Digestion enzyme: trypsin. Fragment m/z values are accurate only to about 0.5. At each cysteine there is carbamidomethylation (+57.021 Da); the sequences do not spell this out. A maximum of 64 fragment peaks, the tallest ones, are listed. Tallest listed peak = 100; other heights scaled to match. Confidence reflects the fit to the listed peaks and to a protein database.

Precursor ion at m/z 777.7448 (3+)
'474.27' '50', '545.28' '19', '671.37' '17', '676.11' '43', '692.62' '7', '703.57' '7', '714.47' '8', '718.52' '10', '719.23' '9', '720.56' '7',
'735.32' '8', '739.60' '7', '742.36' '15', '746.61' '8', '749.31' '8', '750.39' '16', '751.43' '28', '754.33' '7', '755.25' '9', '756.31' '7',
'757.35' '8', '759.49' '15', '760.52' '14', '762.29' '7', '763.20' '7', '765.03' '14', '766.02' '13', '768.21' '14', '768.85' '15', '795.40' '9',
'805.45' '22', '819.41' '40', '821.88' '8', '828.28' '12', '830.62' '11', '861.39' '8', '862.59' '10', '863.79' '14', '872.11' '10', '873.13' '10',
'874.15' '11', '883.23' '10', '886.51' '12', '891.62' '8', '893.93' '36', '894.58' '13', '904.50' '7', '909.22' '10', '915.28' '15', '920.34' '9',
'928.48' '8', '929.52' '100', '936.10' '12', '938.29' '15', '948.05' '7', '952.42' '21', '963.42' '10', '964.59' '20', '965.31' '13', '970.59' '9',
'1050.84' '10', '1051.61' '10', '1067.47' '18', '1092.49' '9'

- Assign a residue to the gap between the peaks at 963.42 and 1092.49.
  Spacing 129.07 -> glutamate (E), residue mass 129.04.

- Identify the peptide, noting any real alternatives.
  MVLVDLPGIISTETSVMAPETK (near certain, 99%)

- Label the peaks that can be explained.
  y4 = 474.27, y5 = 545.28, y8 = 862.59, y9 = 963.42, y10 = 1092.49, b6 = 671.37, b10 = 1051.61, b14++ = 735.32, b17++ = 893.93, b18++ = 929.52, y7-H2O = 757.35, y16-H2O++ = 821.88, b7-H2O = 750.39, b16-H2O++ = 819.41, y6 or b13-H2O++ = 676.11

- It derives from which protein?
  Dynamin-like GTPase OPA1, mitochondrial (CGI_10012557, K1QAA1), residues 426 to 447 (not unique: other genes encoding it, 2).

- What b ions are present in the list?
  b6, b10, b14, b17 and b18.

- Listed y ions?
  y4, y5, y8, y9 and y10.

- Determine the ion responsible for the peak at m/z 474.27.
  At m/z 474.27: y4, corresponding to the last 4 residues (PETK), charge 1+.